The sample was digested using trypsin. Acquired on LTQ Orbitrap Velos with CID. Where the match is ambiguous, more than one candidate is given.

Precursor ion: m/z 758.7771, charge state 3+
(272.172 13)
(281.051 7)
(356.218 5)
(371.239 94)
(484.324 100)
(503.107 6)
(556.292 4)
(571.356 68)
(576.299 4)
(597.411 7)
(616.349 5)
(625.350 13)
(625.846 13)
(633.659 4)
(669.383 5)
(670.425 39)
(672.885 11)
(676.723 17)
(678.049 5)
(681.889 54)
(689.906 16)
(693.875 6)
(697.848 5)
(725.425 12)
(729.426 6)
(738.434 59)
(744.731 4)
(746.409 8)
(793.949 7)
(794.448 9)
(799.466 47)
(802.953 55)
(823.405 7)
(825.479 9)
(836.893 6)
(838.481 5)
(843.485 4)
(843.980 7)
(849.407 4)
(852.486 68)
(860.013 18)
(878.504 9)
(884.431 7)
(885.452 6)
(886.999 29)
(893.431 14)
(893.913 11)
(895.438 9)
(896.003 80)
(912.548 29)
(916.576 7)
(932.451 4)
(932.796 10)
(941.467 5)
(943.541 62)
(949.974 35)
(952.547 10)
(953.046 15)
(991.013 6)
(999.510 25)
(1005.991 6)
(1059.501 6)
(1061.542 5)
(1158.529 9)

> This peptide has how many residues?
20 residues long.

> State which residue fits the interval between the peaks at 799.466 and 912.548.
A gap of 113.082 fits leucine or isoleucine (L/I), residue mass 113.084.

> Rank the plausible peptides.
#1 EALEILRAPQQILEVSLPVR [99%]

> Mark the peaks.
mz,ion
356.218,int LEI
371.239,y_3
484.324,y_4
556.292,b_5
571.356,y_5
616.349,b_11-H2O++
625.350,b_11++
625.846,b_11++ 13C
669.383,b_6
670.425,y_6
672.885,b_12-H2O++
681.889,b_12++
689.906,y_12++
725.425,y_13++
729.426,b_13-H2O++
738.434,b_13++
793.949,b_14-H2O++
794.448,b_14-NH3++
799.466,y_7
802.953,b_14++
825.479,b_7
843.485,b_15-H2O++
843.980,b_15-NH3++
852.486,b_15++
860.013,y_15++
878.504,b_8-H2O
886.999,b_16-H2O++
896.003,b_16++
912.548,y_8
943.541,b_17-H2O++
952.547,b_17++
953.046,b_17++ 13C

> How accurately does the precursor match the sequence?
Taking 758.7775 as the calculated m/z, the error equals -0.5 ppm.

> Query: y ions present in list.
y3, y4, y5, y6, y7, y8, y12, y13 and y15.